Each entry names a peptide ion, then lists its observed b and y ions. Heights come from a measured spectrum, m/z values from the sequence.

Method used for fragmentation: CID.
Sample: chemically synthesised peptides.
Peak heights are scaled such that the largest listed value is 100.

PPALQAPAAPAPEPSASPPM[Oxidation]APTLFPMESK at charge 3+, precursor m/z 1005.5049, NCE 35
{296.144, 1} <y5++> / {363.187, 2} <y3+> / {369.678, 1} <y6++> / {379.234, 2} <b4+> / {426.220, 2} <y7++> / {494.228, 1} <y4+> / {560.789, 3} <y10++> / {578.330, 8} <b6+> /
{591.281, 23} <y5+> / {634.307, 3} <y11++> / {675.382, 5} <b7+> / {682.833, 2} <y12++> / {731.359, 100} <y13++> / {738.349, 22} <y6+> / {746.420, 6} <b8+> / {774.875, 13} <y14++> /
{817.457, 30} <b9+> / {851.433, 2} <y7+> / {853.910, 5} <y16++> / {902.436, 33} <y17++> / {914.509, 5} <b10+> / {952.481, 10} <y8+> / {966.958, 10} <y18++> / {985.547, 41} <b11+> /
{1015.484, 3} <y19++> / {1049.534, 11} <y9+> / {1051.003, 4} <y20++> / {1082.599, 5} <b12+> / {1099.529, 13} <y21++> / {1120.571, 11} <y10+> / {1135.048, 6} <y22++> / {1170.566, 3} <y23++> /
{1211.642, 30} <b13+> / {1219.093, 4} <y24++> / {1254.611, 2} <y25++> / {1267.606, 11} <y11+> / {1308.695, 1} <b14+> / {1364.659, 7} <y12+> / {1375.182, 4} <y27++> / {1395.727, 3} <b15+> /
{1461.712, 16} <y13+> / {1466.764, 13} <b16+> / {1548.744, 3} <y14+> / {1553.796, 41} <b17+> / {1650.849, 1} <b18+> / {1706.813, 1} <y16+> / {1747.901, 3} <b19+>

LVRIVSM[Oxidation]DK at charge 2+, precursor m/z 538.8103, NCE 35
{213.160, 8} <b2+> / {241.676, 4} <b4++> / {262.140, 26} <y2+> / {291.210, 2} <b5++> / {298.141, 2} <y5++> / {334.726, 1} <b6++> / {369.261, 30} <b3+> / {408.244, 11} <b7++> /
{409.175, 18} <y3+> / {432.734, 18} <y7++> / {465.758, 13} <b8++> / {482.268, 44} <y8++> / {482.345, 44} <b4+> / {496.207, 55} <y4+> / {581.413, 93} <b5+> / {595.276, 16} <y5+> /
{668.445, 20} <b6+> / {708.360, 30} <y6+> / {815.481, 43} <b7+> / {864.461, 10} <y7+> / {930.508, 100} <b8+>

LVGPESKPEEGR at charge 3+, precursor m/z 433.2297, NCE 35
{175.119, 1} <y1+> / {213.160, 100} <b2+> / {232.140, 6} <y2+> / {245.616, 1} <y4++> / {270.181, 13} <b3+> / {294.143, 8} <y5++> / {356.205, 4} <b7++> / {358.190, 2} <y6++> /
{361.183, 2} <y3+> / {367.234, 1} <b4+> / {401.706, 23} <y7++> / {466.228, 5} <y8++> / {469.253, 1} <b9++> / {490.226, 1} <y4+> / {496.277, 4} <b5+> / {514.754, 42} <y9++> /
{562.285, 1} <b11++> / {583.309, 1} <b6+> / {587.278, 10} <y5+> / {592.799, 38} <y11++> / {711.404, 2} <b7+> / {715.373, 1} <y6+> / {802.405, 2} <y7+> / {931.448, 1} <y8+>

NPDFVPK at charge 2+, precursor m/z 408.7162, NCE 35
{147.113, 4} <y1+> / {212.103, 6} <b2+> / {244.166, 34} <y2+> / {303.168, 1} <y5++> / {327.130, 2} <b3+> / {343.234, 10} <y3+> / {351.695, 100} <y6++> / {474.198, 4} <b4+> /
{490.302, 10} <y4+> / {573.267, 12} <b5+> / {605.329, 18} <y5+> / {670.320, 2} <b6+> / {702.382, 6} <y6+>

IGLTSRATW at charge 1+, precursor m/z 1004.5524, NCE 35
{284.197, 1} <b3+> / {306.145, 2} <y2+> / {377.182, 1} <y3+> / {385.245, 5} <b4+> / {472.277, 6} <b5+> / {533.283, 14} <y4+> / {620.315, 18} <y5+> / {628.378, 100} <b6+> /
{699.415, 27} <b7+> / {721.363, 13} <y6+> / {800.462, 76} <b8+> / {834.447, 8} <y7+> / {891.468, 11} <y8+>

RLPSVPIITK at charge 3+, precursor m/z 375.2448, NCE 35
{147.113, 1} <y1+> / {181.126, 1} <y3++> / {184.126, 1} <b3++> / {227.642, 4} <b4++> / {248.160, 1} <y2+> / {270.192, 1} <b2+> / {277.176, 9} <b5++> / {286.194, 100} <y5++> /
{325.703, 3} <b6++> / {335.729, 1} <y6++> / {361.245, 4} <y3+> / {367.245, 2} <b3+> / {379.245, 1} <y7++> / {382.245, 1} <b7++> / {427.771, 1} <y8++> / {438.787, 1} <b8++> /
{454.277, 10} <b4+> / {474.329, 2} <y4+> / {484.313, 1} <y9++> / {489.311, 2} <b9++> / {553.346, 38} <b5+> / {571.381, 43} <y5+> / {650.398, 1} <b6+> / {670.450, 1} <y6+> /
{757.482, 1} <y7+> / {763.482, 1} <b7+>